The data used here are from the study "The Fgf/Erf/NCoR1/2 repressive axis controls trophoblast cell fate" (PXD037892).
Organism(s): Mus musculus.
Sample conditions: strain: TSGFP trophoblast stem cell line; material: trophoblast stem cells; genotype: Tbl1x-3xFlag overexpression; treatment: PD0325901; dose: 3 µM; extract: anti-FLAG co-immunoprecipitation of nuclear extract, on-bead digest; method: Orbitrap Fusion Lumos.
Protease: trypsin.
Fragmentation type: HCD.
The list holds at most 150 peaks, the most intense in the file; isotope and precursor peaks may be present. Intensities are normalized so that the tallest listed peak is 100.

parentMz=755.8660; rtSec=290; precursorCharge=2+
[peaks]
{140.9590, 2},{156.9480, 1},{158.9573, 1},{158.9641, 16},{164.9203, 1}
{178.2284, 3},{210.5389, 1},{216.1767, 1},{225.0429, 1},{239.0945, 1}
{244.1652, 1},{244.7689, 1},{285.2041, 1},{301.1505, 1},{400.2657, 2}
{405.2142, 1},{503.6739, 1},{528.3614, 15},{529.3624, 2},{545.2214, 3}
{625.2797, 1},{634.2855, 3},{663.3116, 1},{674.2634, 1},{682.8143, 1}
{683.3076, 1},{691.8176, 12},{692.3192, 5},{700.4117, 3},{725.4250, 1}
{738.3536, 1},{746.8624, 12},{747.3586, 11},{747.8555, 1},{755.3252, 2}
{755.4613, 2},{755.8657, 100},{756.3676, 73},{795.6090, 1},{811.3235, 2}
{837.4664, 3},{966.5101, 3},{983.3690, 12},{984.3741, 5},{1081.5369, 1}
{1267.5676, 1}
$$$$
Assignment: KGDEDEHGDKRPK (confidence 0.99)
Modifications: none; Monoisotopic mass: 1509.7172 Da; Precursor error: +0.2 ppm; Share of listed intensity explained: 89%; Protein match: Probable ATP-dependent RNA helicase DDX23 (Ddx23, D3Z0M9); Organism: Mus musculus; Observed mass: 1509.717 Da; Residues whose order the peaks leave open: G8-D9
Peak assignments:
ion	m/z
y2	244.1652
internal KR	285.2041
b3	301.1505
y3	400.2657
y4	528.3614
y4 iso1	529.3624
b5	545.2214
b11-H2O++	625.2797
b11++	634.2855
y11++	663.3116
b6	674.2634
b12++	682.8143
y12-NH3++	683.3076
y12++	691.8176
y12++ iso1	692.3192
y6	700.4117
parent-H2O++	746.8624
parent-H2O++ iso1	747.3586
parent-H2O++ iso2	747.8555
parent++	755.8657
parent++ iso1	756.3676
b7	811.3235
y7	837.4664
y8	966.5101
b9	983.3690
b9 iso1	984.3741
y9	1081.5369
b11	1267.5676